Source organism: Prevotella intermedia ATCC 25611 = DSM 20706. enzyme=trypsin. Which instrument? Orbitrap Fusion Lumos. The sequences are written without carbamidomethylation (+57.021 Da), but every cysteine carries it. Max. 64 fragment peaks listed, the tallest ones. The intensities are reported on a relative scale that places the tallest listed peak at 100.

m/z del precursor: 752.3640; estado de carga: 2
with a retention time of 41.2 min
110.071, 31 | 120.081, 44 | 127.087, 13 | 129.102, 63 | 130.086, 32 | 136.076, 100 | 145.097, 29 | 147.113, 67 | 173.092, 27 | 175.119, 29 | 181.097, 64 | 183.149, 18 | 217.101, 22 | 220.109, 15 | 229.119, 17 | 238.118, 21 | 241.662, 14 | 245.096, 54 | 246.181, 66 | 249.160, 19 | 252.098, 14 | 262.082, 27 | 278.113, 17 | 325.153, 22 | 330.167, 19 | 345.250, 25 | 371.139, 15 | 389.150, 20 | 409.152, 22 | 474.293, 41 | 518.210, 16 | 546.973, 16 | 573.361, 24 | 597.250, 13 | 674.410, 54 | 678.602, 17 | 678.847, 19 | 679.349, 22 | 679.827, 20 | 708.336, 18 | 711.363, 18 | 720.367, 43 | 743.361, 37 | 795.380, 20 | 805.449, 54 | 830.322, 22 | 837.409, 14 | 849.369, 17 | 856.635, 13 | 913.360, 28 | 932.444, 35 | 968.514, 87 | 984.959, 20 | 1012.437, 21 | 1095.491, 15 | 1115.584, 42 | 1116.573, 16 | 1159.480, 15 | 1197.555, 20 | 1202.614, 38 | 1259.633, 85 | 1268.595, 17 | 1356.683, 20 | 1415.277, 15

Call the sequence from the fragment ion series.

Charge 2+ and m/z 752.3640 put the neutral mass of the precursor at 1502.713 Da.

Starting from water plus a proton (19.018), the y series reads from the C-terminus:
y1 147.113: +128.095 = K
y2 246.181: +99.068 = V
y3 345.250: +99.069 = V
y4 474.293: +129.043 = E
y5 573.361: +99.068 = V
y6 674.410: +101.049 = T
y7 805.449: +131.039 = M
y8 968.514: +163.065 = Y
y9 1115.584: +147.070 = F
y10 1202.614: +87.030 = S
y11 1259.633: +57.019 = G
y12 1356.683: +97.050 = P
Last y ion to whole peptide (MH+): 147.04 = M(+15.99)

b series, read from the N-terminus, starting from a proton (1.007):
b2 245.096: +244.089 = maybe D + E, or M(+15.99) + P; order not shown
b4 389.150: +144.054 = maybe G + S; order not shown
b? 830.322: +441.172 = a gap, left open
b? 1159.480: +329.158 = a gap, left open
Difference between MH+ less water and the last b ion: 326.23 = a gap, left open

Sequence matched: M[Oxidation]PGSFYMTVEVVK (theoretical mass 1502.715 Da).

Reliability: 0.99
Marked peaks: y1 (147.11), y2 (246.18), y3 (345.25), y4 (474.29), y5 (573.36), y6 (674.41), y7 (805.45), y8 (968.51), y9 (1115.58), y10 (1202.61), y11 (1259.63), y12 (1356.68), y12^2 (678.85), b2 (245.10), b4 (389.15), b7 (830.32), b10 (1159.48), y1-H2O (129.10), y1-NH3 (130.09), b2-CH4SO (181.10), b3-CH4SO (238.12), b4-CH4SO (325.15), b4-H2O (371.14), b5-H2O (518.21), b8-H2O (913.36), b9-H2O (1012.44), a2 (217.10), parent-CH4SO^2 (720.37), parent-H2O^2 (743.36), internal VE (229.12), internal TVE (330.17), imm F (120.08), imm Y (136.08), y12^2 13C (679.35)